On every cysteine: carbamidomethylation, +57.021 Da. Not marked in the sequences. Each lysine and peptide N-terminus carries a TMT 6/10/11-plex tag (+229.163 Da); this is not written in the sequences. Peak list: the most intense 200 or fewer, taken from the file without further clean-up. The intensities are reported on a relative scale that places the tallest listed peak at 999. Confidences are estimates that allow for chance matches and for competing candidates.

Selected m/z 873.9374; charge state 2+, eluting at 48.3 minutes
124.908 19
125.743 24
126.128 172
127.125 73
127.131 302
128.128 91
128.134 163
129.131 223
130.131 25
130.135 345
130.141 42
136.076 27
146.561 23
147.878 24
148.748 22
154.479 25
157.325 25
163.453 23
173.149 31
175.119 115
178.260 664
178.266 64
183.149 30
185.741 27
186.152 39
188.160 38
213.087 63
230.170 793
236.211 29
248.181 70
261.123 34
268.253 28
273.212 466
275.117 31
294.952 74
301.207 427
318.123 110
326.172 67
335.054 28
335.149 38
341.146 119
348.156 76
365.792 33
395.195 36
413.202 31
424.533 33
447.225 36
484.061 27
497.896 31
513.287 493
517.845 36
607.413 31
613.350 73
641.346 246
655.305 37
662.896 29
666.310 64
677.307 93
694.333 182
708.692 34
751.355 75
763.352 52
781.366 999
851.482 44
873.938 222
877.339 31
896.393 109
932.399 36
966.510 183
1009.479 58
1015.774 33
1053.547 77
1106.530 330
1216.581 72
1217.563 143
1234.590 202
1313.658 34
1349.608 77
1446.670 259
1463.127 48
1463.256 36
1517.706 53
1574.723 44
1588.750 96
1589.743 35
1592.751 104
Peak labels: y1 at 175.119, y2 at 335.149, y5 at 694.333, y6 at 781.366, y7 at 896.393, y8 at 1009.479, y9 at 1106.530, y10 at 1234.590, y11 at 1349.608, y12 at 1446.670, b1 at 301.207, b3 at 513.287, b4 at 641.346, b6 at 851.482, b7 at 966.510, b8 at 1053.547, b10 at 1313.658, y2-17 at 318.123, y5-17 at 677.307, y6-18 at 763.352, y10-18 at 1216.581, y10-17 at 1217.563, y11-18(2+) at 666.310, a1 at 273.212, a4 at 613.350, precursor(2+) at 873.938, internal PD at 213.087, internal PY at 261.123, internal PLD at 326.172, internal PDQ at 341.146, internal SPY at 348.156, internal PLDS at 413.202, internal SPYV at 447.225, immonium Y at 136.076, whole tag at 230.170, reporter ion at 126.128, reporter ion at 127.125, reporter ion at 127.131, reporter ion at 128.128, reporter ion at 128.134, reporter ion at 129.131, reporter ion at 130.131, reporter ion at 130.135, reporter ion at 130.141
Interpretation: APDQPLDSPYVCR
Reliability: 99%
Other candidates: none close
PTMs: only the fixed ones
Precursor mass error: -0.4 ppm
Share of listed intensity explained: 78%
Bonds covered: 11 of 12
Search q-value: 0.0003
Precursor neutral mass: 1745.860 Da

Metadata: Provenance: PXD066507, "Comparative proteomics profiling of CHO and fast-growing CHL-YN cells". Sample organism: Cricetulus griseus. The study compares the proteomes of antibody-producing Chinese hamster lung (CHL-YN) cells, antibody-producing CHO-K1 cells and Chinese hamster lung tissue. The aim is to find which features of the fast-growing CHL-YN host come from the tissue and which are unique to the cell line. Biological triplicates of each group were TMT10plex-labelled, pooled and fractionated into 24 fractions, so each run holds all groups. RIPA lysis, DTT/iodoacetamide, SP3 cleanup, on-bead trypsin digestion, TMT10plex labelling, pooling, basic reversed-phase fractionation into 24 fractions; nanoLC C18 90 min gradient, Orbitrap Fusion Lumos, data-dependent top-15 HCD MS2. Sample conditions: tmt channels: CHO-K1-IgG cells, CHL-YN-IgG cells, lung tissue (triplicates); fraction: 23. Proteolysis was carried out with trypsin. MS/MS on Orbitrap Fusion Lumos, fragmentation by HCD.